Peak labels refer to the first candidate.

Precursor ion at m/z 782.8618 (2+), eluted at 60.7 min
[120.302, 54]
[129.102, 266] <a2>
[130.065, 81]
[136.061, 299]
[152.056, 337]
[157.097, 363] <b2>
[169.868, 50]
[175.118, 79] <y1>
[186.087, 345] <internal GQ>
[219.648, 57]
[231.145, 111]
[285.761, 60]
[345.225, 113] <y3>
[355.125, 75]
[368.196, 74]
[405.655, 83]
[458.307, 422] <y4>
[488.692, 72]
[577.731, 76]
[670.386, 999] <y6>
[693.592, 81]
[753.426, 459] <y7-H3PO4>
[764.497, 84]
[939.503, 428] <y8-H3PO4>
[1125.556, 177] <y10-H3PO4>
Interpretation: GVGQADWT[+79.9663]PDLGLR, probability 99%
Formula: C65H102N19O24P
Monoisotopic mass: 1563.7083 Da
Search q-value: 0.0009
Neutral mass: 1563.709 Da
Residues whose order the peaks leave open: G1-V2, G3-T8, P9-D10, G12-L13

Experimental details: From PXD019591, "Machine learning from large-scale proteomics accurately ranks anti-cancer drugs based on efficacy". The sample originates from Homo sapiens. Protease for the digest: trypsin. MS instrument: Q Exactive Plus.